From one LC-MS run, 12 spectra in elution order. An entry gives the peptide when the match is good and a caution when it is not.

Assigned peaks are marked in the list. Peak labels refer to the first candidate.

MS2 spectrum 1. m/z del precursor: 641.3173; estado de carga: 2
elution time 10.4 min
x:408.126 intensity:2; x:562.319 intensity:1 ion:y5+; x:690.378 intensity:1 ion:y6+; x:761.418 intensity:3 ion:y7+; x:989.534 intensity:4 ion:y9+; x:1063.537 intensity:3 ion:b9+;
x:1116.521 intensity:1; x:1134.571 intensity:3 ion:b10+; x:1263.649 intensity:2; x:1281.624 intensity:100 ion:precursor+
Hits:
- YEDIAQKSKAE (prob. 0.90)
Modifications: none; Backbone bonds with an ion: 6 of 10; Species: Homo sapiens; Measured neutral mass: 1280.620 Da; Cleavage: one end was not made by the enzyme

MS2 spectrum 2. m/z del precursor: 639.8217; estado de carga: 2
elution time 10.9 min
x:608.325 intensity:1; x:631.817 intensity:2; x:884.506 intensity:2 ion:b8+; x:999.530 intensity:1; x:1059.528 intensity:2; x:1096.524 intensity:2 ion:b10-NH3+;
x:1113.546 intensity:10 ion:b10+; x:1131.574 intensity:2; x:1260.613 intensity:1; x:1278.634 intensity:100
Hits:
- INKRTAAENDF (prob. 0.60)
Measured neutral mass: 1277.629 Da

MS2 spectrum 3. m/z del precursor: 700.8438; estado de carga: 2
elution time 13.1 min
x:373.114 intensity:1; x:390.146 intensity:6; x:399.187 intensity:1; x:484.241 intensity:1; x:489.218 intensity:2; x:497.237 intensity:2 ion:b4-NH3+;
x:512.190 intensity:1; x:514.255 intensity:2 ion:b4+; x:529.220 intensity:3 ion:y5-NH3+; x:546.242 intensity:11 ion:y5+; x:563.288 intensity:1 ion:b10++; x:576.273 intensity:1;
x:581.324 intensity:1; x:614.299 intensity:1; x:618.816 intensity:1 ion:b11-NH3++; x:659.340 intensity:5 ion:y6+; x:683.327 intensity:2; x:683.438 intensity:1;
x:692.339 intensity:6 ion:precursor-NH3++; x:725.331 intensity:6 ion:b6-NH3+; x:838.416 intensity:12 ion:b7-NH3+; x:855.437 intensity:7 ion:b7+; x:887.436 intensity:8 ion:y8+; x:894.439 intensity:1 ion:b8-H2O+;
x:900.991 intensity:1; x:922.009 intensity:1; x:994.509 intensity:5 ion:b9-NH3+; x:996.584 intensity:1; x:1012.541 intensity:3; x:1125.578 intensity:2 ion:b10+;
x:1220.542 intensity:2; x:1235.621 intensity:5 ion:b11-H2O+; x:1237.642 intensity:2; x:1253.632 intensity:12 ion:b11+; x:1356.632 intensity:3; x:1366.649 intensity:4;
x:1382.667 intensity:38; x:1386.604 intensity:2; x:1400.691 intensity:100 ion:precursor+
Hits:
- QQKEPMIGVNQE (prob. 0.90)
Modifications: none; Backbone bonds with an ion: 5 of 11; Species: Bos taurus; Measured neutral mass: 1399.673 Da; Cleavage: one end was not made by the enzyme

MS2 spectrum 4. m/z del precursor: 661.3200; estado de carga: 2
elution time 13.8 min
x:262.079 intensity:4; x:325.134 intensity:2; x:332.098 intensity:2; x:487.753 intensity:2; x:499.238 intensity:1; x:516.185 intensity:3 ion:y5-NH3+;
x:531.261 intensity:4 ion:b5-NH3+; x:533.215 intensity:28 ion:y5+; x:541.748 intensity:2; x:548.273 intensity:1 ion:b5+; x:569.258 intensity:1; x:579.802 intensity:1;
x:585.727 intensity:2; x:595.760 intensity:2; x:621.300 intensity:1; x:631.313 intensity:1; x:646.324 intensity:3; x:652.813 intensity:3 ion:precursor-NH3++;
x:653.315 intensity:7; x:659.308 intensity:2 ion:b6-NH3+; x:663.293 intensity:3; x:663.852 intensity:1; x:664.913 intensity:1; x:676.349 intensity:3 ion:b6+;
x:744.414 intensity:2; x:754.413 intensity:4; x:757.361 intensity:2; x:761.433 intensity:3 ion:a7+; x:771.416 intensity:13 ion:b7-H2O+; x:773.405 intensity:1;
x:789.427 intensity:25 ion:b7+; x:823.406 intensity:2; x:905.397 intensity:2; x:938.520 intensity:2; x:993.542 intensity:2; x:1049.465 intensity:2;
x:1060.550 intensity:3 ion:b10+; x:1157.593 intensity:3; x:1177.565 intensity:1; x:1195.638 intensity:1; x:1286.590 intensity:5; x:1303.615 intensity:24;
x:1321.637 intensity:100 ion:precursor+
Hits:
- QKGSFQLPSSNE (prob. 0.90)
Modifications: none; Backbone bonds with an ion: 4 of 11; Species: Caenorhabditis elegans; Measured neutral mass: 1320.625 Da; Cleavage: one end was not made by the enzyme

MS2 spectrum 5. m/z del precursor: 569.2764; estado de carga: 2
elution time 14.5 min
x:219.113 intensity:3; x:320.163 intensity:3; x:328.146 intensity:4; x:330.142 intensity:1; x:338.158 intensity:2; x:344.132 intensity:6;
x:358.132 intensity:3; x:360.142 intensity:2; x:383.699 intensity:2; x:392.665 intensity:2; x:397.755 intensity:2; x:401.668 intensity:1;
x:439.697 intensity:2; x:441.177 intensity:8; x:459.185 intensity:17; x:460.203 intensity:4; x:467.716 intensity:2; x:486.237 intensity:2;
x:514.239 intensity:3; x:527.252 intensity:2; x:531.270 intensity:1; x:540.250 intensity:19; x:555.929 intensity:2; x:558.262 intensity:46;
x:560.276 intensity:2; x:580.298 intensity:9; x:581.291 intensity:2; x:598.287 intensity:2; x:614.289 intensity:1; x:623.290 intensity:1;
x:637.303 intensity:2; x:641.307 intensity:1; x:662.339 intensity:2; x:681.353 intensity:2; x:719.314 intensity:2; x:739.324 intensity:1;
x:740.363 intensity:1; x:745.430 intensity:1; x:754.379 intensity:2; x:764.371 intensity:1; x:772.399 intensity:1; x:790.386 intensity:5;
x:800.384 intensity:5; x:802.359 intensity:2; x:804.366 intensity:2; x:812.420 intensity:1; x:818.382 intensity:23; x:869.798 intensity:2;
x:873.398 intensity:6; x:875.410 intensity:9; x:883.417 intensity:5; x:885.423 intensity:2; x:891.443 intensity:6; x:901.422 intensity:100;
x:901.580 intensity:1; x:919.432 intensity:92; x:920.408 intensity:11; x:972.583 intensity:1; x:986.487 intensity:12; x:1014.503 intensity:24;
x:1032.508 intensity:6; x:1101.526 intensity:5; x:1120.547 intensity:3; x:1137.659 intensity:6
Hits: unassigned
Measured neutral mass: 1136.538 Da

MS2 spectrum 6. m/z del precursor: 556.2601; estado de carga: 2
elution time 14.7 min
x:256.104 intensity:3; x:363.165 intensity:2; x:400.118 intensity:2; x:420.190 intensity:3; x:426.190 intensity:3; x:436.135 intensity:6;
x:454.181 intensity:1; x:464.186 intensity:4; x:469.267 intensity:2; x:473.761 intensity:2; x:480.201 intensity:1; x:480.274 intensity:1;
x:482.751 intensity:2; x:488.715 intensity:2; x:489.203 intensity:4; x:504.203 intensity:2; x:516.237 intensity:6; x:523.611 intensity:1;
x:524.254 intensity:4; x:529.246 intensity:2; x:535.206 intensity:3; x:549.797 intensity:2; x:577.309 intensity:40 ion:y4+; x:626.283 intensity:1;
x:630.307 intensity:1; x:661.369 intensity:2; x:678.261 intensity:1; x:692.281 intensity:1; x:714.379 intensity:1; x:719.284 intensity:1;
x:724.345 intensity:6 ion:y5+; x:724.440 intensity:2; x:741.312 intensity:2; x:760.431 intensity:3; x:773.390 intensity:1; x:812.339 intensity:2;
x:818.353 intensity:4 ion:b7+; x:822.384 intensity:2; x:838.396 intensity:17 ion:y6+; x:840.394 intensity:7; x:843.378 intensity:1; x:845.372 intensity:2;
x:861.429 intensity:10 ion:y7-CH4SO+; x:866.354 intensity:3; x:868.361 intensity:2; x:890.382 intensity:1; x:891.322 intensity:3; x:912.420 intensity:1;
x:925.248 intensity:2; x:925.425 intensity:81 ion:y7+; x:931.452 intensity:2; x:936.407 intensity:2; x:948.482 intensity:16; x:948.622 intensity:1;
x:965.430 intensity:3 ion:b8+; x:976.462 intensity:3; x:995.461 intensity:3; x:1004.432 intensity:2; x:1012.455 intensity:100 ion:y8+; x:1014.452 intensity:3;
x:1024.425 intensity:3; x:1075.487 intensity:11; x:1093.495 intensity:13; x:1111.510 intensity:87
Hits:
- VSSNM[Oxidation]PWFK (prob. 0.99)
Modifications: oxidation on M5; Backbone bonds with an ion: 7 of 8; Species: Caenorhabditis elegans; Measured neutral mass: 1110.506 Da; Cleavage: one end was not made by the enzyme

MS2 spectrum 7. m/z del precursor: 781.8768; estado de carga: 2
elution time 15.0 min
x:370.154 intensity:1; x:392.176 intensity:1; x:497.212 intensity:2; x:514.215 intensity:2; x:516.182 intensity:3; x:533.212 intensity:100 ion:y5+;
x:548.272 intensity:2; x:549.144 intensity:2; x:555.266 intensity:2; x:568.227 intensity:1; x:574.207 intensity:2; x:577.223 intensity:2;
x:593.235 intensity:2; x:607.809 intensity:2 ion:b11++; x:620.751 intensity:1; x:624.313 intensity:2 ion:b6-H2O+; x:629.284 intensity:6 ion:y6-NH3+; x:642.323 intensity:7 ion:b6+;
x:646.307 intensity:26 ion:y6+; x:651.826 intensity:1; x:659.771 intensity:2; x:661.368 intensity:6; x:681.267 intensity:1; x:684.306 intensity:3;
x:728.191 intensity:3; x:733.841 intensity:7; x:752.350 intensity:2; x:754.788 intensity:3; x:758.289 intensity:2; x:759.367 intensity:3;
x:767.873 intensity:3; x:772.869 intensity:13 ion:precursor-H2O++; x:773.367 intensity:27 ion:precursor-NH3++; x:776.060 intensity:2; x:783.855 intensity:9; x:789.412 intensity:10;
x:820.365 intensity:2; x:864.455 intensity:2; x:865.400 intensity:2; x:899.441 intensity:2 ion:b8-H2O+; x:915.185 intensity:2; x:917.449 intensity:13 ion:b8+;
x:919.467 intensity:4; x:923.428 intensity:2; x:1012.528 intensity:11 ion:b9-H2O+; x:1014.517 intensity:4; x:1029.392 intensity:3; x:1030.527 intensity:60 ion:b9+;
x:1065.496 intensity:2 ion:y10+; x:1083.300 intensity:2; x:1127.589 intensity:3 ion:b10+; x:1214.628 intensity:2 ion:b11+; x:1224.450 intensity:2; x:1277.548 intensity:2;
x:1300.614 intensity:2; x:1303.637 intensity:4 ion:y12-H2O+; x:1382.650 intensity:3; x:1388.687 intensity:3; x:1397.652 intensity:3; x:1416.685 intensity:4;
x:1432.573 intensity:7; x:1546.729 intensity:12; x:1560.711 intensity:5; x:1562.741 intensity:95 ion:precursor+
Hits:
- [Acetyl]-AQQKGSFQLPSSNE (prob. 0.35)
Measured neutral mass: 1561.739 Da

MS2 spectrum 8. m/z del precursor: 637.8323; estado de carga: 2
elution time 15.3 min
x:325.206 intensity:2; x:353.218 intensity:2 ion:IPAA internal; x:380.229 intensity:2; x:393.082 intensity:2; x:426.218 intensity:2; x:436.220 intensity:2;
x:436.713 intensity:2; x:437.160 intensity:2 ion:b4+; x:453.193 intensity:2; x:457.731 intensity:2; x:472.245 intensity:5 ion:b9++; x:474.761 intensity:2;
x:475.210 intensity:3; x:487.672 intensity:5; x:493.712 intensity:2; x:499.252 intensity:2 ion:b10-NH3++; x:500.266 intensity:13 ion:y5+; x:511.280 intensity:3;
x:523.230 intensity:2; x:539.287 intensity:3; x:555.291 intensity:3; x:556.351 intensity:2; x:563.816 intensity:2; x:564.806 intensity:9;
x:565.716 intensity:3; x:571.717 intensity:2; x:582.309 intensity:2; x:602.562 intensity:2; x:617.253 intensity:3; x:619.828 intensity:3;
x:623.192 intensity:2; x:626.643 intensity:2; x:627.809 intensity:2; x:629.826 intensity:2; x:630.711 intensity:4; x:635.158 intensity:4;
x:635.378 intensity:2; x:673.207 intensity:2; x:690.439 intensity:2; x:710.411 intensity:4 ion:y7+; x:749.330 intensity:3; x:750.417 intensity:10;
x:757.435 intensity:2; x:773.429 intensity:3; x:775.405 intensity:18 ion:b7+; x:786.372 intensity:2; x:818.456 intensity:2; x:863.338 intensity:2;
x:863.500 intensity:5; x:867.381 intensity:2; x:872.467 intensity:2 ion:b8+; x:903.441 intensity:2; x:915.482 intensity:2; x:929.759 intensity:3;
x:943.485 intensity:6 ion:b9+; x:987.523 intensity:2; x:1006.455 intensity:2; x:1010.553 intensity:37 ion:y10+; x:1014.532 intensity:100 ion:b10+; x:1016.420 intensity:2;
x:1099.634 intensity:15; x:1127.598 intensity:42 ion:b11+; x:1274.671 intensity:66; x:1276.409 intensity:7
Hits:
- TYN[Deamidated]GKPIPAAIE (prob. 0.95)
Modifications: deamidation on N3; Backbone bonds with an ion: 8 of 11; Species: Caenorhabditis elegans; Measured neutral mass: 1273.650 Da

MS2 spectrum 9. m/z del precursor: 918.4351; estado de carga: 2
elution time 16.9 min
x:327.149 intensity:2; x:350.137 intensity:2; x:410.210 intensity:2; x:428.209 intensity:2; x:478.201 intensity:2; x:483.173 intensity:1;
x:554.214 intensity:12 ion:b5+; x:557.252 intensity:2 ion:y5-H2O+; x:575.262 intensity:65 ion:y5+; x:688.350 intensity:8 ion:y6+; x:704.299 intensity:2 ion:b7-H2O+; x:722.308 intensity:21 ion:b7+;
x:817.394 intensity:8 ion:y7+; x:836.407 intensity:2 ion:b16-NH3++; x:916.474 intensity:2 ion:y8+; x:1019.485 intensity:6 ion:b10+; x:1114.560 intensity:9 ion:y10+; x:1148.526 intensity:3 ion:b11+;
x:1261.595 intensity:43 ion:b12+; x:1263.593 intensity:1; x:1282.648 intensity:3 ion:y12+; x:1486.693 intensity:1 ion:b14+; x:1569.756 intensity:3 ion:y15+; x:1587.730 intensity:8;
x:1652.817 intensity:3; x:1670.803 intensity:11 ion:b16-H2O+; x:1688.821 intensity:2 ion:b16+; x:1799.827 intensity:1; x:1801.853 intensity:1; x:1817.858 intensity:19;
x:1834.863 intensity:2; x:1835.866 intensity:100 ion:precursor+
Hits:
- [Acetyl]-SHDTAPAPTVEIPQTTE (prob. 0.75)
Measured neutral mass: 1834.856 Da

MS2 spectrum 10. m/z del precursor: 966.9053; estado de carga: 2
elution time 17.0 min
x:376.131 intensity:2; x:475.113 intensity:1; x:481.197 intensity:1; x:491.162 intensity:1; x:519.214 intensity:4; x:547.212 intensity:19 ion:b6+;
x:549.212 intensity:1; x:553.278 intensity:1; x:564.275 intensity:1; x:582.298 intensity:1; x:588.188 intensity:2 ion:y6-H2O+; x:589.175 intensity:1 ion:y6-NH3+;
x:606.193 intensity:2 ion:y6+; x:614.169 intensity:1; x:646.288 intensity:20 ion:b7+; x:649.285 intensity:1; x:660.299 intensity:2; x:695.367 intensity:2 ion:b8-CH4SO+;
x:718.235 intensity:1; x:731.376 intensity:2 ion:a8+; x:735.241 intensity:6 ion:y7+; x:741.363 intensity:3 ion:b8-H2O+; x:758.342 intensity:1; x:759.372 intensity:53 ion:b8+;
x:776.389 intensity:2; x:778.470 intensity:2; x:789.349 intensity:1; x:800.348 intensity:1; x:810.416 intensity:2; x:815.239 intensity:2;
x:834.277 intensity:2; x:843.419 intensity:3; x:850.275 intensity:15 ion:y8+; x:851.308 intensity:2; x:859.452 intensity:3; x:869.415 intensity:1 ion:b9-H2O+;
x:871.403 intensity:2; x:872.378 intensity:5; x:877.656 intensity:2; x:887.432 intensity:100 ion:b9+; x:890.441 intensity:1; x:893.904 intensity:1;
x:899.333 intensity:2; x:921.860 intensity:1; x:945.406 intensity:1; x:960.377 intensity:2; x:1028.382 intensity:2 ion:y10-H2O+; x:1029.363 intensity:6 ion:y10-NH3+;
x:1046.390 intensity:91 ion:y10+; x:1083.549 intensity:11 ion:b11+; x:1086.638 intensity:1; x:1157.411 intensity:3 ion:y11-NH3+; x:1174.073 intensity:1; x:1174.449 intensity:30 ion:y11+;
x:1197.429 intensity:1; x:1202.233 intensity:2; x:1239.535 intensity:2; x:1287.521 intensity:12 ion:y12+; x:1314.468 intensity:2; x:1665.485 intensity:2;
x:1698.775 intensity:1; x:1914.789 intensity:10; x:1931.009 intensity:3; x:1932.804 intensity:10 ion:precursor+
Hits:
- M[Oxidation]DAGGVVIQPVDEDDGGNE (prob. 0.90)
Modifications: oxidation on M1; Backbone bonds with an ion: 7 of 18; Species: Caenorhabditis elegans; Measured neutral mass: 1931.796 Da; Cleavage: one end was not made by the enzyme

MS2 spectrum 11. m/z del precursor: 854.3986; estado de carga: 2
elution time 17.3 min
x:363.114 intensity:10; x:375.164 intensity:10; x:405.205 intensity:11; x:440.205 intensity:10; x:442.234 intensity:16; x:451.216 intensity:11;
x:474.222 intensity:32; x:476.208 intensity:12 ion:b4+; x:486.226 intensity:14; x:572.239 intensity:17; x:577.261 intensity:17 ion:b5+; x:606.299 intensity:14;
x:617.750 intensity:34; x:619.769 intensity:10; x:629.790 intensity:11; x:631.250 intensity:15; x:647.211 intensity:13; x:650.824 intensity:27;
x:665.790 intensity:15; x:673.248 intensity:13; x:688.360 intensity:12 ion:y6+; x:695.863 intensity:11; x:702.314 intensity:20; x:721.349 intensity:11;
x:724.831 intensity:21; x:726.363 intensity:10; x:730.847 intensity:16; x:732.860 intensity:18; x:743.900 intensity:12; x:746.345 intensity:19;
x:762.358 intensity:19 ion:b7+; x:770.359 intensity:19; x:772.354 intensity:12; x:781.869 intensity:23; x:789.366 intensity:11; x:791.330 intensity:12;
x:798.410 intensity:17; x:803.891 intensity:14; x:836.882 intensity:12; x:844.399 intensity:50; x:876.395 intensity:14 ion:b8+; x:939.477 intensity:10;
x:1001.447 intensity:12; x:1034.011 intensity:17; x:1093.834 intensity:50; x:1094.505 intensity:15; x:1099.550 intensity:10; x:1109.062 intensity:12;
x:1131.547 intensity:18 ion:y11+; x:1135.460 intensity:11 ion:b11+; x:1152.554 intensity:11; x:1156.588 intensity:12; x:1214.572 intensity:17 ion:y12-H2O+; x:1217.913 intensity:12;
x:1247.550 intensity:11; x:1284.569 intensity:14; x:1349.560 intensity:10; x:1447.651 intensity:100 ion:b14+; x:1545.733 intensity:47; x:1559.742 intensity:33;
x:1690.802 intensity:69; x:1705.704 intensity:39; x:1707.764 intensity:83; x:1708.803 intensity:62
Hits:
- M[Oxidation]SQLTGQNSGDVNVEI (prob. 0.70)
Measured neutral mass: 1706.783 Da

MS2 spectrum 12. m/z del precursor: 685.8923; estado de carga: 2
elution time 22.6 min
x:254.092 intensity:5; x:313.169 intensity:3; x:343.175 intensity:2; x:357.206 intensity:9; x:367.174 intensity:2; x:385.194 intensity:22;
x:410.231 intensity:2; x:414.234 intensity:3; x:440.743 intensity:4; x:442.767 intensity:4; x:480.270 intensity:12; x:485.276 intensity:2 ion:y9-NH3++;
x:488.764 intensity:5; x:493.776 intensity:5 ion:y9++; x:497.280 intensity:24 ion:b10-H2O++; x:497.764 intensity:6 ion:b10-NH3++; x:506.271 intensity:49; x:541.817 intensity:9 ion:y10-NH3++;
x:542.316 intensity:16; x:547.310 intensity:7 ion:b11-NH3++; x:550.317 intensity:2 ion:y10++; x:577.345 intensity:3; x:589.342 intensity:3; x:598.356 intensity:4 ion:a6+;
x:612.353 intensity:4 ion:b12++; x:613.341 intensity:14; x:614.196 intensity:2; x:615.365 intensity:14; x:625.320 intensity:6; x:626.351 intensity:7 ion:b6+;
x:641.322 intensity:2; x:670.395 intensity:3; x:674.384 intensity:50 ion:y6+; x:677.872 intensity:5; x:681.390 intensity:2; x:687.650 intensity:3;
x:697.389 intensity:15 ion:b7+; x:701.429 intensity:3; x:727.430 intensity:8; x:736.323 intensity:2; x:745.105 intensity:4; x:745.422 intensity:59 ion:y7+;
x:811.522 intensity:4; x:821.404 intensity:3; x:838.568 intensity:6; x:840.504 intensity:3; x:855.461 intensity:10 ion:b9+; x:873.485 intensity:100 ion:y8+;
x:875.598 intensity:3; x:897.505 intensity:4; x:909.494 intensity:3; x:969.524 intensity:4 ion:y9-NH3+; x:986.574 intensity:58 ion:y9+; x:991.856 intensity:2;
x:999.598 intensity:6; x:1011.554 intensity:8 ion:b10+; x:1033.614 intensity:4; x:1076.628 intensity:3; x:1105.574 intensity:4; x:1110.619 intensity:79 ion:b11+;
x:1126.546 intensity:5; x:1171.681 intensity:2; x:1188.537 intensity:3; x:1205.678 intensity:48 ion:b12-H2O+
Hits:
- [Acetyl]-ASALLQAASRVLE (prob. 0.65)
Measured neutral mass: 1369.770 Da

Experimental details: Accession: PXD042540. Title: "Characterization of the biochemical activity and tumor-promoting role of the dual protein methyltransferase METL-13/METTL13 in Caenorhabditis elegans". The sample originates from Caenorhabditis elegans. Mixed-stage worm extracts; EEF-1A enriched on strong cation exchange spin columns, gel band (~50 kDa) excised, in-gel chymotrypsin or Glu-C digestion, C18 desalting; nanoLC-MS/MS on Q Exactive or timsTOF Pro. Digestion: Glu-C.